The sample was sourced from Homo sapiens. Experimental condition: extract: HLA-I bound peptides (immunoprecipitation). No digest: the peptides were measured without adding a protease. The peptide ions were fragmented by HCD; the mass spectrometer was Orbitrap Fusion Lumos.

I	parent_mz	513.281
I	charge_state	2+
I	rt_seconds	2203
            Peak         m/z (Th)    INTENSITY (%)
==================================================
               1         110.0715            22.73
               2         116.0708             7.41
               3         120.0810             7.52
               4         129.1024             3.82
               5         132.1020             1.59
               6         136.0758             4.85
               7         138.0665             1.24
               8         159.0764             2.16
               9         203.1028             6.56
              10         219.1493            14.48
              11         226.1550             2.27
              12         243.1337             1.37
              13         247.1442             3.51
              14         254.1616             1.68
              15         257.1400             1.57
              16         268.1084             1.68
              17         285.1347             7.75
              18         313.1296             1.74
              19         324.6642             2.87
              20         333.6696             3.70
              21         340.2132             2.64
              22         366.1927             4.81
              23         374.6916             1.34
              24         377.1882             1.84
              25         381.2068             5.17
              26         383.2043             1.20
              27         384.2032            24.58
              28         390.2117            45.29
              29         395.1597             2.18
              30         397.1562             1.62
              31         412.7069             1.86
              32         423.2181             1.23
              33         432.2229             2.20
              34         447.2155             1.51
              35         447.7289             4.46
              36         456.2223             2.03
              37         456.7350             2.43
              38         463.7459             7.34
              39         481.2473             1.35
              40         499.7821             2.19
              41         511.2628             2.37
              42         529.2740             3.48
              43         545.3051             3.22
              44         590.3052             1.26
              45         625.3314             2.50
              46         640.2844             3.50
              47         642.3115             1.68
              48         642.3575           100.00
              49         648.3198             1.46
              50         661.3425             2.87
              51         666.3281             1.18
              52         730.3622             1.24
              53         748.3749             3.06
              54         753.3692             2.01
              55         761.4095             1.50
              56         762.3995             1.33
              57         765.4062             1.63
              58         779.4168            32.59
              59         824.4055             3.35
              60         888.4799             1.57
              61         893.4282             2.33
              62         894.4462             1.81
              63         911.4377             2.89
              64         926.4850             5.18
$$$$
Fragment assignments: {"110.0715": "H immonium", "120.0810": "F immonium", "132.1020": "y_1", "219.1493": "a_2", "243.1337": "y_2-H2O", "247.1442": "b_2", "254.1616": "internal-PR", "257.1400": "internal-FH-CO", "285.1347": "internal-FH", "366.1927": "b_3-H2O", "381.2068": "y_6-H2O^2", "384.2032": "b_3", "390.2117": "y_6^2", "447.7289": "b_7^2", "463.7459": "y_7^2", "511.2628": "internal-PRQE", "545.3051": "y_4", "625.3314": "y_5-NH3", "642.3575": "y_5", "761.4095": "y_6-H2O", "779.4168": "y_6", "926.4850": "y_7"}
Rank 1: VFHPRQEL
Confidence: 99%
Calculated mass: 1024.5454 Da | Share of listed intensity explained: 75% | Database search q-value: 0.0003 | From protein: Coatomer subunit alpha (COPA, P53621) | Neutral mass: 1024.547 Da